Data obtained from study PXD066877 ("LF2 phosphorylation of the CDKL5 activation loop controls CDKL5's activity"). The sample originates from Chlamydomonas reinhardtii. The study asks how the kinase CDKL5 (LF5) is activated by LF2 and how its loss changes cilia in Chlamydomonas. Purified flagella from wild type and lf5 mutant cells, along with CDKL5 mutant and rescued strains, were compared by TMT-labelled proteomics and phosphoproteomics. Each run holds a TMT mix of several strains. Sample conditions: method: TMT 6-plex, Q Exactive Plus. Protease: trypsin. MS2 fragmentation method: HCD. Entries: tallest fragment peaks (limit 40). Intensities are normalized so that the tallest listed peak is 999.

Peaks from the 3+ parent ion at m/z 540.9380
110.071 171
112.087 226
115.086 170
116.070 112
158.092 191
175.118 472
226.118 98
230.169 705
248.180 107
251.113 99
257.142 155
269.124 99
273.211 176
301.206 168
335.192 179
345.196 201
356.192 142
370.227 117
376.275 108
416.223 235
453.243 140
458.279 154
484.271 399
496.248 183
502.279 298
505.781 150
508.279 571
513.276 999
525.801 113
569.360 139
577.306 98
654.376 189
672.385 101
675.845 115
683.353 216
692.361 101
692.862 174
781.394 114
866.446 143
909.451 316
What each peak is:
- 175.118: y1 +R
- 416.223: y4 +PSG
- 513.276: y5 +P
- 257.142: y5²⁺
- 335.192: y6²⁺ +R
- 577.306: y12²⁺
- 301.206: b1 +(+229.16)-A
- 158.092: y1-NH3
- 496.248: y5-NH3
- 781.394: y7-NH3
- 909.451: y9-NH3
- 370.227: b2-H3PO4
- 484.271: b4-H3PO4
- 654.376: b6-H3PO4
- 505.781: b9-H3PO4²⁺
- 273.211: a1
- 508.279: p-H3PO4³⁺
- 112.087: immonium R-NH3
- 230.169: tag ion
Possible peptides:
* (+229.16)-AS(+79.97)GGIGAERPPSGR [confident, 99%]
Modified residues: a TMT 6/10/11-plex tag on the N-terminus and phosphorylation on S2
Formula: C61[13C]4H111N21[15N]O24P
Theoretical neutral mass: 1619.7984 Da
Matched intensity: 65%
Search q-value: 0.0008
Protein: Uncharacterized protein (CHLRE_05g243801v5, A0A2K3DSB2)
Order taken from the database: G3-E8, P11-G13